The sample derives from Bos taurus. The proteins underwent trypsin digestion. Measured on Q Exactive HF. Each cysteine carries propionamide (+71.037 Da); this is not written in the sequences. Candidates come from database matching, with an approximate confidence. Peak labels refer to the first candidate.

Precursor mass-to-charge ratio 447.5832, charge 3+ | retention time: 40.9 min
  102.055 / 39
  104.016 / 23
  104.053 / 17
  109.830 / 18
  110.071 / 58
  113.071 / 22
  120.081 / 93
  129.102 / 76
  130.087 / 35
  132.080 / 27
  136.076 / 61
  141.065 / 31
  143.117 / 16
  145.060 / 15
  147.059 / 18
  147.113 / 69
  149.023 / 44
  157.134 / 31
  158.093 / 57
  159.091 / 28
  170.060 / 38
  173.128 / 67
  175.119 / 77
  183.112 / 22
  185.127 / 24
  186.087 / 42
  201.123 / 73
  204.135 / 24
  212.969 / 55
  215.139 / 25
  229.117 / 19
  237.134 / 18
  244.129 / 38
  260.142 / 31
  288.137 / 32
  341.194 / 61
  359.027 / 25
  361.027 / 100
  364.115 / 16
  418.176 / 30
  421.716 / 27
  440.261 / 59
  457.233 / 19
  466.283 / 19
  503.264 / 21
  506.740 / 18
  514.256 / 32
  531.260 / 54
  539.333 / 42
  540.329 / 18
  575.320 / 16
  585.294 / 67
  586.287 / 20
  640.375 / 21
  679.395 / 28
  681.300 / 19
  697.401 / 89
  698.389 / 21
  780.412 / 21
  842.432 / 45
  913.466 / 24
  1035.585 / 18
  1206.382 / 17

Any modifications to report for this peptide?
No modifications to list.

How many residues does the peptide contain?
It has 13 residues.

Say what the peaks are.
imm(H) (110.071); y1-18 (129.102); y1-17 (130.087); y1 (147.113); y2 (204.135); int SGV (244.129); a2 (260.142); b2 (288.137); y3 (341.194); int CSGV (418.176); y4 (440.261); a5 (503.264); b5 (531.260); y5 (539.333); y6 (640.375); y7-18 (679.395); y7 (697.401); y11-18 (1035.585)

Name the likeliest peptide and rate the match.
#1 LCSGVLGTVVHGK, 0.99

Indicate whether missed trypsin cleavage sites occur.
Missed cleavages: none.

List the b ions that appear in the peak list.
b2 and b5.